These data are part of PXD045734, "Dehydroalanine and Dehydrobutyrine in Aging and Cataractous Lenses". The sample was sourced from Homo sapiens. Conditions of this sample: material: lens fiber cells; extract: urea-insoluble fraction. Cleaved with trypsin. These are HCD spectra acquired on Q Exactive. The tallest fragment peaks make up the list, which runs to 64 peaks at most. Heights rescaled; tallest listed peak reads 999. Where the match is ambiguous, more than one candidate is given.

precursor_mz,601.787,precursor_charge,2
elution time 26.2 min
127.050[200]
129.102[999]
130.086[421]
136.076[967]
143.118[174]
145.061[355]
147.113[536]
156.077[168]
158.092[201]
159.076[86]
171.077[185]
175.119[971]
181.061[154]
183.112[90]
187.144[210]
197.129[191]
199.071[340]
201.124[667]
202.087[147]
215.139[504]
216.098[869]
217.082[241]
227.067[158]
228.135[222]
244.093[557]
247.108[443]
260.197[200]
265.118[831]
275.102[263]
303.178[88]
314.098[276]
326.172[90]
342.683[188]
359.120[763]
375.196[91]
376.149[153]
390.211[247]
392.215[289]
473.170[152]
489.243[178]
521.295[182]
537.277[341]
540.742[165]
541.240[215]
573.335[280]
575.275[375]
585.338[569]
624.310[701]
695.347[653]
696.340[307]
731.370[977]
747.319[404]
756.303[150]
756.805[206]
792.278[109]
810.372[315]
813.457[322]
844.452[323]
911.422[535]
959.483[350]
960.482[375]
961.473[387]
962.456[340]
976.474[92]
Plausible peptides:
  (cam)-DADIGVAEAER (possible)
  D(cam)ADIGVAEAER (unlikely)
Too few site-determining ions to place the modification firmly.
Precursor neutral mass: 1201.559 Da
Ion assignments under the best match:
175.119	y(1)
375.196	y(3)
575.275	y(5)
731.370	y(7)
844.452	y(8)
959.483	y(9)
244.093	b(2)
359.120	b(3)
158.092	y(1)-NH3
810.372	b(8)-H2O
145.061	a(1)
216.098	a(2)
228.135	int GVA
960.482	y(9)+i